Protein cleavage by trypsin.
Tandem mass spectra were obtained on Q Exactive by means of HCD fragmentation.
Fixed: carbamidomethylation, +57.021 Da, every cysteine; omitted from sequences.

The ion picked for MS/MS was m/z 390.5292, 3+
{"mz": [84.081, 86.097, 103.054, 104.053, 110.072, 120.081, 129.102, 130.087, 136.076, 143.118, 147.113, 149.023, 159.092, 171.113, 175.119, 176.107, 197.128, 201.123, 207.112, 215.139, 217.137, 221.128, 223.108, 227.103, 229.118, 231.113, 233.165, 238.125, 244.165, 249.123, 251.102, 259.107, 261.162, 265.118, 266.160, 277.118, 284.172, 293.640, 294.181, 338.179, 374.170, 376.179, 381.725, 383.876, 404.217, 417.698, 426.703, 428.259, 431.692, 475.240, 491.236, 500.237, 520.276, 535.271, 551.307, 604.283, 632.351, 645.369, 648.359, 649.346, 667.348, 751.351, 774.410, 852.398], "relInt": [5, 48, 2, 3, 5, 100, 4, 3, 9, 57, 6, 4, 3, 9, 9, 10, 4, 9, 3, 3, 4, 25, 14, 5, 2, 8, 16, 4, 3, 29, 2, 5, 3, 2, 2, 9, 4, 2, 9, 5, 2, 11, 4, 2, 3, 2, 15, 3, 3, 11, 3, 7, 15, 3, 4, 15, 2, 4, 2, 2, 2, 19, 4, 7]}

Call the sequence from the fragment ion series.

Neutral precursor mass: 1168.566 Da, from m/z 390.5292 at charge 3+.

Take water plus a proton (19.018) as the start and read the y series from the C-terminus:
y1 175.119: +156.101 = R
y2 338.179: +163.060 = Y
y3 475.240: +137.061 = H
y4 604.283: +129.043 = E
y5 751.351: +147.068 = F
y6 852.398: +101.047 = T
MH+ - last y ion: 317.18 = a gap (residues unknown)

Reading, N- to C-terminus: [317.18]TFEHYR (unresolved stretches are given as masses).

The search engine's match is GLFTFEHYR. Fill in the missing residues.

GLF accounts for the 317.18 gap (calc. 317.174).
Whole peptide: calculated 1168.567 Da, measured 1168.566.

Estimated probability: 0.99
Fragment assignments: 86.097 = imm L/I | 110.072 = imm H | 120.081 = imm F | 136.076 = imm Y | 143.118 = a2 | 171.113 = b2 | 175.119 = y1 | 221.128 = internal FT-28 | 231.113 = internal FT-18 | 238.125 = y3^2 | 249.123 = internal FT | 259.107 = internal FE-18 | 277.118 = internal FE | 293.640 = y4-18^2 | 338.179 = y2 | 376.179 = y5^2 | 417.698 = y6-18^2 | 426.703 = y6^2 | 475.240 = y3 | 491.236 = y7-18^2 | 500.237 = y7^2 | 604.283 = y4 | 751.351 = y5 | 852.398 = y6